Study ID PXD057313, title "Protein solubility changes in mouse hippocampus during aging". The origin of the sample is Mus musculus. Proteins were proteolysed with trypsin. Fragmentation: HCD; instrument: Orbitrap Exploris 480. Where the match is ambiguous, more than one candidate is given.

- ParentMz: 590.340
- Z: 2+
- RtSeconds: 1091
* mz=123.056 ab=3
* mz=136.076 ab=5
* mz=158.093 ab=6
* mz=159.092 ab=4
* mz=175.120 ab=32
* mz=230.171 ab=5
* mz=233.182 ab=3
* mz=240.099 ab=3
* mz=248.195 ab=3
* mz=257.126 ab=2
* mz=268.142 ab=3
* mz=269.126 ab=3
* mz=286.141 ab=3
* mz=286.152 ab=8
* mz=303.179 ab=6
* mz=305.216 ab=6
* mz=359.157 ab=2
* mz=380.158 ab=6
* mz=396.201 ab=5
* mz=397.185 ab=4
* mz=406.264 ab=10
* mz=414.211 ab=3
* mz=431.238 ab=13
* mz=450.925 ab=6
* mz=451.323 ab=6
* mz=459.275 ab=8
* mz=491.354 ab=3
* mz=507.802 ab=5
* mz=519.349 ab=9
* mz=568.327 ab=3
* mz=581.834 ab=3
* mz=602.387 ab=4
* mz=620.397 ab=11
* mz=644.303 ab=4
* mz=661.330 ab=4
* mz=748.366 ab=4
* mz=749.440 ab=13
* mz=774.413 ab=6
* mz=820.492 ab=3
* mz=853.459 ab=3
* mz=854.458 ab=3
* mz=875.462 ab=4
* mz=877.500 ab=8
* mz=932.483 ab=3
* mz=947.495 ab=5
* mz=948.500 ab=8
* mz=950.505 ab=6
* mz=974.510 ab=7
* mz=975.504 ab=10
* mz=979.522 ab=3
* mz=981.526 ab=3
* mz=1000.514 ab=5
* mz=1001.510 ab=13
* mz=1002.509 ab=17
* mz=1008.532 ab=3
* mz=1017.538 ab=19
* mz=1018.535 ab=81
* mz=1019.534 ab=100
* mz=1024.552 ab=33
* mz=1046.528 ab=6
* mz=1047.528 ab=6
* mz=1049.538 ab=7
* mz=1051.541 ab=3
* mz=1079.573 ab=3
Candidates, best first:
1. [TMTpro]-TITEQQR - moderate, 75%
2. [TMTpro]-TLTEQQR - very low, 20%
Identified fragments (best match):
175.12,y1
749.44,b4
431.24,y3
620.40,b3
406.26,b1
519.35,b2
877.50,b5
286.15,y2-NH3
158.09,y1-NH3
303.18,y2
305.22,intact tag
774.41,y6
602.39,b3-H2O
644.30,y5-NH3
661.33,y5
414.21,y3-NH3
491.35,a2
359.16,internal TEQ